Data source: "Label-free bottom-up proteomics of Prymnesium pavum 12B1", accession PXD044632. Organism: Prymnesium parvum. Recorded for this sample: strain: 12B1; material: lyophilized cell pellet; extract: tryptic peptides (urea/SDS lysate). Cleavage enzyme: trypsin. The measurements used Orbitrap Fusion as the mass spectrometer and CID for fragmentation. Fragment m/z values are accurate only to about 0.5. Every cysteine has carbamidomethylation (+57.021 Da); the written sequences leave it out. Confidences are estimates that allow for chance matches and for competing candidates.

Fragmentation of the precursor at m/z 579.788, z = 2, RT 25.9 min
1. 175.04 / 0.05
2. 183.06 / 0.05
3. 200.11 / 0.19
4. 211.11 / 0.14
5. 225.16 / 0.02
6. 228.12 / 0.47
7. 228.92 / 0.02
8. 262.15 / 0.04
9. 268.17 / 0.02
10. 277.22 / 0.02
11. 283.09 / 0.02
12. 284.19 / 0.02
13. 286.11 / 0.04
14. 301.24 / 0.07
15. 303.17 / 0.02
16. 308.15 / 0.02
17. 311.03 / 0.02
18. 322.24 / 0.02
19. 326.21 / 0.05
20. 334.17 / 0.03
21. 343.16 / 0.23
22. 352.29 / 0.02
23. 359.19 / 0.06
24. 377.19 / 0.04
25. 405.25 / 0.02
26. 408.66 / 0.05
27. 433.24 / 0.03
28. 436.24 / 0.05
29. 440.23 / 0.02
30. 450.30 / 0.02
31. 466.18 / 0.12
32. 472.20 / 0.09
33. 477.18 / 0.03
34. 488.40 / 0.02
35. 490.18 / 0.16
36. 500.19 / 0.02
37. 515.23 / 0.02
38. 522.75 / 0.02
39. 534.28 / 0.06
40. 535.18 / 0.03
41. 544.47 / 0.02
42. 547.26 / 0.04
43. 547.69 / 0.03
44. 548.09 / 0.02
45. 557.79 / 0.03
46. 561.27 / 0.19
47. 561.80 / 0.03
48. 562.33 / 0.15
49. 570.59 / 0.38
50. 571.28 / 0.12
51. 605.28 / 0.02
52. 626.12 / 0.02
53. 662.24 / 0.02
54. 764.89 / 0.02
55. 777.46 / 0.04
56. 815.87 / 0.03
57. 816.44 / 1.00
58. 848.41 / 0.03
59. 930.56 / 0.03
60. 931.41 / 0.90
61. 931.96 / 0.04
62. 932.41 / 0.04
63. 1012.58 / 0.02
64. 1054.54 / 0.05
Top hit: NLDPNAGGSSVK
Probability correct: 0.99
Modifications: none; Elemental formula: C47H79N15O19; Monoisotopic mass: 1157.5677 Da; Intensity explained: 65%; Source protein: Fibronectin type-III domain-containing protein (AB1Y20_019659, A0AB34JV90); Location: 3310-3321; Organism: Prymnesium parvum; Precursor neutral mass: 1157.561 Da; Order taken from the database: N5-A6, G8-K12
Labelled peaks:
1. 175.04 / 0.05 n/a
2. 183.06 / 0.05 n/a
3. 200.11 / 0.19 a_2
4. 211.11 / 0.14 b_2-NH3
5. 225.16 / 0.02 n/a
6. 228.12 / 0.47 b_2
7. 228.92 / 0.02 n/a
8. 262.15 / 0.04 n/a
9. 268.17 / 0.02 n/a
10. 277.22 / 0.02 n/a
11. 283.09 / 0.02 n/a
12. 284.19 / 0.02 n/a
13. 286.11 / 0.04 n/a
14. 301.24 / 0.07 n/a
15. 303.17 / 0.02 n/a
16. 308.15 / 0.02 n/a
17. 311.03 / 0.02 n/a
18. 322.24 / 0.02 n/a
19. 326.21 / 0.05 b_3-NH3
20. 334.17 / 0.03 n/a
21. 343.16 / 0.23 b_3
22. 352.29 / 0.02 n/a
23. 359.19 / 0.06 n/a
24. 377.19 / 0.04 n/a
25. 405.25 / 0.02 n/a
26. 408.66 / 0.05 y_9²⁺
27. 433.24 / 0.03 n/a
28. 436.24 / 0.05 n/a
29. 440.23 / 0.02 b_4
30. 450.30 / 0.02 n/a
31. 466.18 / 0.12 y_10²⁺
32. 472.20 / 0.09 n/a
33. 477.18 / 0.03 y_5
34. 488.40 / 0.02 n/a
35. 490.18 / 0.16 n/a
36. 500.19 / 0.02 n/a
37. 515.23 / 0.02 n/a
38. 522.75 / 0.02 y_11²⁺
39. 534.28 / 0.06 y_6
40. 535.18 / 0.03 y_6 M+1
41. 544.47 / 0.02 n/a
42. 547.26 / 0.04 n/a
43. 547.69 / 0.03 n/a
44. 548.09 / 0.02 n/a
45. 557.79 / 0.03 n/a
46. 561.27 / 0.19 n/a
47. 561.80 / 0.03 n/a
48. 562.33 / 0.15 n/a
49. 570.59 / 0.38 precursor-H2O²⁺
50. 571.28 / 0.12 n/a
51. 605.28 / 0.02 n/a
52. 626.12 / 0.02 n/a
53. 662.24 / 0.02 n/a
54. 764.89 / 0.02 n/a
55. 777.46 / 0.04 n/a
56. 815.87 / 0.03 n/a
57. 816.44 / 1.00 y_9
58. 848.41 / 0.03 n/a
59. 930.56 / 0.03 n/a
60. 931.41 / 0.90 y_10
61. 931.96 / 0.04 n/a
62. 932.41 / 0.04 n/a
63. 1012.58 / 0.02 n/a
64. 1054.54 / 0.05 n/a